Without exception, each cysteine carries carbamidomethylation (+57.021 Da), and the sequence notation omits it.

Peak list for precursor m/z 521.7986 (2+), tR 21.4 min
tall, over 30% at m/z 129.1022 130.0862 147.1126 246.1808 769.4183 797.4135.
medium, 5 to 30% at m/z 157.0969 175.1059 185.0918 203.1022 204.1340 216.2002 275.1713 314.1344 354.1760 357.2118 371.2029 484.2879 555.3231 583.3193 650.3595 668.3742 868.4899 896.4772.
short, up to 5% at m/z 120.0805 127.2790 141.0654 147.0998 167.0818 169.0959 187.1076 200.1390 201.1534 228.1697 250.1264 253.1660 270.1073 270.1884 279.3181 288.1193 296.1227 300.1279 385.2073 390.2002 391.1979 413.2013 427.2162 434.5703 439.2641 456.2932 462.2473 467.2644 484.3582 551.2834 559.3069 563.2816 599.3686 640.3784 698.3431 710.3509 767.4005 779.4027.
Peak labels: 147.1126: y1, 246.1808: y2, 559.3069: y5, 371.2029: b3, 484.2879: b4, 668.3742: b6, 797.4135: b7, 896.4772: b8, 129.1022: y1-H2O, 130.0862: y1-NH3, 228.1697: y2-H2O, 357.2118: y3-H2O, 354.1760: b3-NH3, 467.2644: b4-NH3, 650.3595: b6-H2O, 779.4027: b7-H2O, 187.1076: a2, 456.2932: a4, 640.3784: a6, 769.4183: a7, 868.4899: a8, 157.0969: internal PS-CO, 167.0818: internal PS-H2O, 185.0918: internal PS, 296.1227: internal PSE-H2O, 314.1344: internal PSE, 413.2013: internal PSEV, 427.2162: internal LPSE
Candidate: VDRLPSEVK (99%)
PTMs: none | Monoisotopic mass: 1041.5819 Da | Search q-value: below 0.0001 | From protein: MltA-interacting protein (mipA, B4EXT9) | Taxon: Proteus mirabilis | Order not shown by the fragments: V1-R3, P5-S6

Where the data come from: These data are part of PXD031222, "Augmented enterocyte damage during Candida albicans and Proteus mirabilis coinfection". The study's record names Candida albicans and Proteus mirabilis HI4320. Sample conditions: strain: HI4320; medium: KBM cell culture medium; treatment: none (unconditioned medium); time: 5 h. Protein digestion was performed with trypsin. Recorded on Q Exactive HF.